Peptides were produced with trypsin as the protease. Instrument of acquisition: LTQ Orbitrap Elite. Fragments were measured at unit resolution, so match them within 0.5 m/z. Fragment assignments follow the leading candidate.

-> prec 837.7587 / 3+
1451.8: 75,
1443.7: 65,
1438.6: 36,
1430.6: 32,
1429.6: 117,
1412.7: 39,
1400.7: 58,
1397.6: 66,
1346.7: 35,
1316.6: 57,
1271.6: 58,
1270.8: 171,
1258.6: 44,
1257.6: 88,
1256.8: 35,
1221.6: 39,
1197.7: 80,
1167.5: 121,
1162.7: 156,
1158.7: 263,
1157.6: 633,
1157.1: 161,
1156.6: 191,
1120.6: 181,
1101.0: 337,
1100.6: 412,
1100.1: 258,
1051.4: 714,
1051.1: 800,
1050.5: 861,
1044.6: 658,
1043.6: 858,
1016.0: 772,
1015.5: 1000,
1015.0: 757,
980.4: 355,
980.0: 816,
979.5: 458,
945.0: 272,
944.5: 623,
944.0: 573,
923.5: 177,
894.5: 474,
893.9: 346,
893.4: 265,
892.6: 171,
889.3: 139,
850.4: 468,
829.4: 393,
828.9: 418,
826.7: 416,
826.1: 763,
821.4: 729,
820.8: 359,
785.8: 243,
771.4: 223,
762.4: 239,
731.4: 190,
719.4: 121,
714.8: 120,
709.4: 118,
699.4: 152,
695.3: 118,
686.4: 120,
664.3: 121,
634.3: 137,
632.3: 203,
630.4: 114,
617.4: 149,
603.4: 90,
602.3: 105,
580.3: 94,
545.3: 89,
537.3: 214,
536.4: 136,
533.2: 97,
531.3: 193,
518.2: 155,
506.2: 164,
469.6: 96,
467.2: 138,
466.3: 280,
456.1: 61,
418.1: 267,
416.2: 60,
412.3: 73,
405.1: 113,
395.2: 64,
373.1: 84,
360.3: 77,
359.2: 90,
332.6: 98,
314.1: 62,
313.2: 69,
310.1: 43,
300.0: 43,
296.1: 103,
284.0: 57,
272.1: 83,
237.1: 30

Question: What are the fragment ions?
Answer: {"272.1": "y2", "506.2": "y4", "664.3": "y6", "1050.5": "y10", "1197.7": "y11", "785.8": "y14++", "821.4": "y15++", "850.4": "y16++", "893.9": "y17++", "944.0": "y18++", "979.5": "y19++", "1015.0": "y20++", "1100.1": "y22++", "1156.6": "y23++", "313.2": "b3", "412.3": "b4", "1167.5": "b13", "731.4": "b15++", "1120.6": "b23++", "762.4": "y7-NH3", "296.1": "b3-NH3", "395.2": "b4-NH3", "466.3": "b5-NH3", "536.4": "b6-H2O", "537.3": "b6-NH3", "709.4": "b8-NH3", "923.5": "b11-H2O", "1443.7": "b15-H2O"}

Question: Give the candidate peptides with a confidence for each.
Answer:
1) QALVAAATSGAPEFFLGTDSAPHPR 0.99

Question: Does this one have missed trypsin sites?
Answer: Zero.